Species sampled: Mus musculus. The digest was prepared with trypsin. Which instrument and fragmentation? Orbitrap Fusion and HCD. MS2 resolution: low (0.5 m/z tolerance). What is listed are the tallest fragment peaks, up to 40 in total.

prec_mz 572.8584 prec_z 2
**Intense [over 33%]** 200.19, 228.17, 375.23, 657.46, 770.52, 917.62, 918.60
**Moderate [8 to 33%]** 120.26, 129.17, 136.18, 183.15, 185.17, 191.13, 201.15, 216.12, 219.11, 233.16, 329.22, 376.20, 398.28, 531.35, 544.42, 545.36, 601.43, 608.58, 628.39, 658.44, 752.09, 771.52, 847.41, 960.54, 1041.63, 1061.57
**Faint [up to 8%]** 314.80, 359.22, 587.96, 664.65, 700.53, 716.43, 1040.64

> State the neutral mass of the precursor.
1143.702 Da, i.e. (m/z − 1.00728) × 2.

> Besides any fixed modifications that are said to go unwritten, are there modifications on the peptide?
None.

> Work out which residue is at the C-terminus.
Lysine (K)

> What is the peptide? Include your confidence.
{"NLFILGQVIK": "99%"}

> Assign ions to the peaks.
mz,ion
120.26,immonium F
129.17,y1-H2O
200.19,a2
228.17,b2
329.22,y6^2+
359.22,y3
375.23,b3
376.20,b3 isotope
544.42,y5
545.36,y5 isotope
601.43,b5
657.46,y6
658.44,b6
770.52,y7
771.52,y7 isotope
917.62,y8

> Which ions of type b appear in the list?
b2, b3, b5 and b6.

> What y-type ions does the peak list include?
y3, y5, y6, y7 and y8.

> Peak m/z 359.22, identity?
m/z 359.22 is labelled y3, which refers to the last 3 residues (VIK), charge 1+.

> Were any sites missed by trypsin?
Missed cleavages: none.